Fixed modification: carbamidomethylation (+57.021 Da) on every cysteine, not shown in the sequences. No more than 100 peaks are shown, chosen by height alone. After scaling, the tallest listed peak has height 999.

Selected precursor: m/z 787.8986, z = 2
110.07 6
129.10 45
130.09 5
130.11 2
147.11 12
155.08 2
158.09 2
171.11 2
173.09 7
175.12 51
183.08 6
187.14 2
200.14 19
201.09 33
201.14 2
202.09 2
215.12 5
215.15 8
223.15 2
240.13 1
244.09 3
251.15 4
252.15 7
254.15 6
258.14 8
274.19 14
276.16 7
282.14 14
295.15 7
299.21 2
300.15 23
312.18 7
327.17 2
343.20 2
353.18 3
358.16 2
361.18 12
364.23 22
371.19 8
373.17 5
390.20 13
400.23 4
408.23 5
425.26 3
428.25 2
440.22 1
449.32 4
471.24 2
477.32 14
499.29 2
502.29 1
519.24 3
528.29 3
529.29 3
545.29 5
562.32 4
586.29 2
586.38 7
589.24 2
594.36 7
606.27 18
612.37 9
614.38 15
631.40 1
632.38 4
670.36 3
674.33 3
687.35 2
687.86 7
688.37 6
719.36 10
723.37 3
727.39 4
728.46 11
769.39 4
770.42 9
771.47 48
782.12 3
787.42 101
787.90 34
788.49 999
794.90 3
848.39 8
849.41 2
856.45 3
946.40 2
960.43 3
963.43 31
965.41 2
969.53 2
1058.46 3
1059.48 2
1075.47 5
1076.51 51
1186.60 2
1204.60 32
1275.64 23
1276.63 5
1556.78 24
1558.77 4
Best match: EAVAKLDEISENEK 99%
Mods: none
Molecular formula: C66H111N17O27
Theoretical neutral mass: 1573.7835 Da
Matched intensity: 23%
Cleavages seen: 13 of 13
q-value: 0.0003
Measured neutral mass: 1573.783 Da
Stretches of unproven order: none
Fragment matches: 1076.51 y9, 129.10 y1-H2O, 201.09 b2, 1204.60 y10, 963.43 y8, 300.15 b3, 1275.64 y11, 200.14 int(AK), 606.27 y5, 282.14 b3-H2O, 390.20 y3, 147.11 y1, 719.36 y6, 612.37 b6, 848.39 y7, 371.19 b4, 258.14 y2-H2O, 687.86 y12 2+, 173.09 a2, 594.36 b6-H2O, 276.16 y2, 183.08 b2-H2O, 688.37 y12 2+ 13C, 130.09 y1-NH3, 373.17 y3-NH3, 727.39 b7, 519.24 y4, 723.37 y13 2+, 856.45 b8, 353.18 b4-H2O, 244.09 int(EN), 202.09 b2 13C, 299.21 int(VAK), 946.40 y8-NH3, 130.11 y1-H2O 13C, 499.29 b5, 1059.48 y9-NH3, 428.25 int(AKLD), 171.11 int(AV), 969.53 b9, 343.20 a4, 589.24 y5-NH3, 1186.60 y10-H2O, 358.16 int(LDE), 471.24 int(LDEI), 201.14 int(AK) 13C

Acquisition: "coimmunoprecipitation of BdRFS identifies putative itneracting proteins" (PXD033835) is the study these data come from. Organism(s): Brachypodium distachyon. Experimental condition: material: leaf; health: healthy; extract: co-immunoprecipitation eluate, in-gel trypsin digest. The proteins were cleaved with trypsin. The spectra were recorded on Q Exactive HF. Fragment peaks have been charge-reduced to 1+ wherever their charge could be determined.